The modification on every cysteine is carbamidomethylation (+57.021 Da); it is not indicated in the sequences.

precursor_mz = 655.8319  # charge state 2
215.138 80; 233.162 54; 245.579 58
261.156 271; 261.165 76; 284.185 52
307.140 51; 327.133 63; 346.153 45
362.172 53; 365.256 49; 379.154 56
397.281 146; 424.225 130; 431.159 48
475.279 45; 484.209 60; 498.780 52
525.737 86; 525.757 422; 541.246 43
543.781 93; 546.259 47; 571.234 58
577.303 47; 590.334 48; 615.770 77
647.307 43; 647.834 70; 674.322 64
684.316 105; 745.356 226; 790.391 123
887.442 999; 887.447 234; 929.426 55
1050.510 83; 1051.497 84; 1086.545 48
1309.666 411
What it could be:
1. FIYPEEQSLGK - 90%
Intensity explained: 30% | Protein match: Histidinol-phosphatase (HIS2, P38635) | Organism: Saccharomyces cerevisiae
Fragment ions: 233.162 = a2, 261.156 = b2, 424.225 = b3, 525.757 = y9^2+, 571.234 = internal-PEEQS, 684.316 = internal-PEEQSL, 790.391 = y7, 887.447 = y8, 1050.510 = y9

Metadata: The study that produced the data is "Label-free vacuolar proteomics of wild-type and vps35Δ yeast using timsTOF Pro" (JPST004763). Species: Saccharomyces cerevisiae. Isolated vacuoles digested with the iST kit; label-free DDA-PASEF on a timsTOF Pro; searched against UniProt yeast with PEAKS Studio X at 1% FDR. Conditions of this sample: strain: BY4741; material: isolated vacuoles; genotype: vps35 deletion; time: stationary phase. The proteins were cleaved with trypsin. Measurements were performed with timsTOF Pro as the instrument.